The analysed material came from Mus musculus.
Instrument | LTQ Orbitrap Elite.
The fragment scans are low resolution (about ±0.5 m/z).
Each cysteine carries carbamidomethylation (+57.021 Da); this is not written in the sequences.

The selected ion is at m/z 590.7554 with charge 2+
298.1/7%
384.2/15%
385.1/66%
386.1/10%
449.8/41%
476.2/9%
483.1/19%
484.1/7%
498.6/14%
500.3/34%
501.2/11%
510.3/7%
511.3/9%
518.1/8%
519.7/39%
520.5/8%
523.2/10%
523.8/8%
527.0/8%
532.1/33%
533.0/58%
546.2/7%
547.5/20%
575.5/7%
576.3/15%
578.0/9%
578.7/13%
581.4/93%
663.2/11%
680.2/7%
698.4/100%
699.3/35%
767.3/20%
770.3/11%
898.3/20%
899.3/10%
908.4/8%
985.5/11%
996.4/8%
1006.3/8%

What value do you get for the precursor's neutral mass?
The calculation (m/z − 1.00728) × 2 returns 1179.496 Da.

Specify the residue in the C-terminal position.
The residue is arginine (R).

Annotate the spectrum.
298.1  b3-H2O+
384.2  y7-H3PO4++
385.1  b4-H3PO4+
386.1  b4-H3PO4+ M+1
449.8  y8-H3PO4++
483.1  b4+
484.1  b4+ M+1
498.6  y8++
500.3  y4+
501.2  y4+ M+1
581.4  p-H2O++
663.2  b6-H2O+
680.2  b7-H3PO4+
698.4  y6+
699.3  y6+ M+1
767.3  y7-H3PO4+
898.3  y8-H3PO4+
899.3  y8-H3PO4+ M+1
908.4  b9-H3PO4+
985.5  y9-H3PO4+
996.4  y8+
1006.3  b9+

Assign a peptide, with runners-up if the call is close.
PSMS(ph)PTPLDR (almost certain, 99%)

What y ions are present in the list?
y4, y6 and y8.

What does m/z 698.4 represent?
m/z 698.4, ion y6+, the last 6 residues (PTPLDR), charge 1+.

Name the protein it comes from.
Serine/arginine repetitive matrix protein 2 (Srrm2, Q8BTI8), residues 2072 to 2081.